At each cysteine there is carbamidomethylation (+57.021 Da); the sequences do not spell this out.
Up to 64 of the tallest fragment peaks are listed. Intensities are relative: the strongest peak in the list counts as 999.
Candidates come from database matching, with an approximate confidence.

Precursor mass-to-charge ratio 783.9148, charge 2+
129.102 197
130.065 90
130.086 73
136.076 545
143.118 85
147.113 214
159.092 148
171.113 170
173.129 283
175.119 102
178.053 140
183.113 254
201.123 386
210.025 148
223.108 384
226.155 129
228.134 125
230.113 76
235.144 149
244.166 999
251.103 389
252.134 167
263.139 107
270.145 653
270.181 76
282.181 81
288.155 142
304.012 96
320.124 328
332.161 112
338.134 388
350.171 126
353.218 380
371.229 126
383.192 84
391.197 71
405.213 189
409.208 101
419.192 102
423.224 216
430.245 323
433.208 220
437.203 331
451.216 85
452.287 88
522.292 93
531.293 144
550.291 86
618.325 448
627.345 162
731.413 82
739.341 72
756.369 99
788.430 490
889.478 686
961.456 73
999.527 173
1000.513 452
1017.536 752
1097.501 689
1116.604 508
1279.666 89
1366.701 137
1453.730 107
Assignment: ISSYVQTGISTWPK, probability 99%
Modified residues: none | Chemical formula: C72H111N17O22 | Calculated mass: 1565.8090 Da | Mass error: +3.9 ppm | Backbone bonds with an ion: 13 of 13 | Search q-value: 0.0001 | Source protein: Tudor and KH domain-containing protein (TDRKH, Q9Y2W6) | Location: 455-468 | Taxon: Homo sapiens | Precursor neutral mass: 1565.815 Da | Residues the ladder does not order: none
Assigned peaks: y1-H2O 129.102 | y1-NH3 130.086 | imm(Y) 136.076 | internal-GI-CO 143.118 | y1 147.113 | imm(W) 159.092 | internal-GI 171.113 | a2 173.129 | b2-H2O 183.113 | b2 201.123 | internal-SY-CO 223.108 | y2-H2O 226.155 | internal-VQ 228.134 | internal-QT 230.113 | internal-YV-CO 235.144 | y2 244.166 | internal-SY 251.103 | internal-YV 263.139 | b3-H2O 270.145 | b3 288.155 | internal-SSY-H2O 320.124 | internal-SYV-H2O 332.161 | internal-SSY 338.134 | internal-SYV 350.171 | internal-YVQ 391.197 | a4 423.224 | y3 430.245 | b4-H2O 433.208 | internal-SSYV 437.203 | b4 451.216 | a5 522.292 | y4 531.293 | b5 550.291 | y5 618.325 | y6 731.413 | y7 788.430 | y8 889.478 | y9-H2O 999.527 | y9-NH3 1000.513 | y9 1017.536 | y10 1116.604 | y11 1279.666 | y12 1366.701 | y13 1453.730

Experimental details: Sample from Homo sapiens. Single oocytes lysed in RapiGest, reduced with DTT, alkylated with iodoacetamide, digested with trypsin, desalted on StageTips; label-free LC-MS/MS on a Q Exactive HF. Sample conditions: material: oocyte (single cell); time: germinal vesicle stage; treatment: none (immature). Protein cleavage by trypsin. Spectra were recorded on Q Exactive HF using HCD fragmentation.